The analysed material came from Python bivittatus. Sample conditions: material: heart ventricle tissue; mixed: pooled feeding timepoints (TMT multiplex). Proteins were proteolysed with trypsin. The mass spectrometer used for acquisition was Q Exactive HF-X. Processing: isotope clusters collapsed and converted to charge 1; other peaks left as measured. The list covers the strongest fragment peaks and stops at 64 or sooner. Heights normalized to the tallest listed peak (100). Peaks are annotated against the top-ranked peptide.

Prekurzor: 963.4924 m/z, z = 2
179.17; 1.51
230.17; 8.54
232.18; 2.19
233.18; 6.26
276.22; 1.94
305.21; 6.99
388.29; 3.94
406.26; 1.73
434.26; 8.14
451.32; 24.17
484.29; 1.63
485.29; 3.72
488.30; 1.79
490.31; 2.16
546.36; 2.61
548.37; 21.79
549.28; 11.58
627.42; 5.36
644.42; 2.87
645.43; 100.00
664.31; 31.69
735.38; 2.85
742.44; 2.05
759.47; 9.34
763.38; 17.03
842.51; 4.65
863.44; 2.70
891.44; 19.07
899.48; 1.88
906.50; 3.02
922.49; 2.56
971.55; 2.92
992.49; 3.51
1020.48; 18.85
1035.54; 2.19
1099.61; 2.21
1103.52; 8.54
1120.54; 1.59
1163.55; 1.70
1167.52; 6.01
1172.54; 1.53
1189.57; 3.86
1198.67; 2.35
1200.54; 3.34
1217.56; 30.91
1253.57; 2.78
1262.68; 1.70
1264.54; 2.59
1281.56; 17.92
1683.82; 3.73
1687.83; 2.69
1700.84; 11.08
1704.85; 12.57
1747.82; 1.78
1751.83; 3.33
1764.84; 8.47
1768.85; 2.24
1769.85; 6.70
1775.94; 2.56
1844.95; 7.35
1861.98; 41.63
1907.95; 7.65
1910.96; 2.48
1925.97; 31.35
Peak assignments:
451.32	y1 +K[+304.2071]
548.37	y2 +P
645.43	y3 +P
759.47	y4 +N
906.50	y5 +M[+15.9949]
1035.54	y6 +Q[+0.9840]
1262.68	y8 +VQ
434.26	b1 +[+304.2071]-E
549.28	b2 +D
664.31	b3 +D
763.38	b4 +V
891.44	b5 +Q
1020.48	b6 +Q[+0.9840]
1167.52	b7 +M[+15.9949]
1281.56	b8 +N
627.42	y3-H2O
742.44	y4-NH3
842.51	y5-CH4SO
971.55	y6-CH4SO
1099.61	y7-CH4SO
1198.67	y8-CH4SO
1103.52	b7-CH4SO
1217.56	b8-CH4SO
1264.54	b8-NH3
406.26	a1
735.38	a4
863.44	a5
992.49	a6
1253.57	a8
1925.97	parent
305.21	intact tag
Call: [+304.2071]-EDDVQQ[+0.9840]M[+15.9949]NPPK[+304.2071]
How sure: 99%
Mods: a TMTpro tag on the N-terminus, deamidation on Q6, oxidation on M7 and a TMTpro tag on K11 | Calculated mass: 1924.9697 Da | Mass error: +0.3 ppm | Matched intensity: 70% | Protein match: Myosin heavy chain, cardiac muscle isoform isoform X3 (LOC103050634, A0A9F2QWV4) | Residues: 160-170 | Species: Python bivittatus